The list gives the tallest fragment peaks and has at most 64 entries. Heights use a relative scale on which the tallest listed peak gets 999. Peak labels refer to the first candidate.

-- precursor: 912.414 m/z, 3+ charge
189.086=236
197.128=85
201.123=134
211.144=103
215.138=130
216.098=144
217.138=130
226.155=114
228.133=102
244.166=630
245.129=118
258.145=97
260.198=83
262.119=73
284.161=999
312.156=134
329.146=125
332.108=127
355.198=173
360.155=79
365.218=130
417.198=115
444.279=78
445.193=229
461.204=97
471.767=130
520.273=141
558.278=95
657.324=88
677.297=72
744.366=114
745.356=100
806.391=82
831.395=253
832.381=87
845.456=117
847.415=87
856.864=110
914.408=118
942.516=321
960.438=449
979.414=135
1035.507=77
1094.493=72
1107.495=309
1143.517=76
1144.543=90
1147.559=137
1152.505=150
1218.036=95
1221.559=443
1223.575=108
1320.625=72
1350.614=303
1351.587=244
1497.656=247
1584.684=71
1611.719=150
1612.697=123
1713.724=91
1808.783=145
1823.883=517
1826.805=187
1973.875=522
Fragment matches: y2 244.166, y4 520.273, y5 657.324, y6 744.366, y7 831.395, y8 960.438, y9 1107.495, y10 1221.559, y11 1350.614, y12 1497.656, y13 1611.719, y15 1826.805, y16 1973.875, y18++ 1094.493, b2 189.086, y2-H2O 226.155, y3-H2O 355.198, y15-H2O 1808.783, y19-NH3++ 1143.517, b3-H2O 284.161, TL-H2O internal 197.128, TL internal 215.138, NT internal 216.098, LM-CO internal 217.138, LM internal 245.129, FN internal 262.119, LMD internal 360.155, TLMD internal 461.204
Ranked matches:
1. STLMDTLFNTNFENFESSHFEPK (confidence 0.99)
Calculated monoisotopic mass: 2734.2221 Da
Cleavages seen: 15 of 22
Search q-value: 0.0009
Protein: Septin (septin10, Q568B3)
Observed mass: 2734.220 Da

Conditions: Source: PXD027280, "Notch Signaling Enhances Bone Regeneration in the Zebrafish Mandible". The sample under study is from Danio rerio. The study asks how Notch signaling affects bone regeneration after mandibular injury in zebrafish, using pharmacological Notch inhibition and conditional transgenic Notch stimulation. Proteomics of the regenerating mandible tissue was used to examine how Notch shapes the metabolic landscape of the callus. Conditions of this sample: material: regenerating mandible tissue. The peptides result from digestion with trypsin. Instrument for these spectra: Q Exactive HF. Processing: isotope clusters collapsed and converted to charge 1; other peaks left as measured.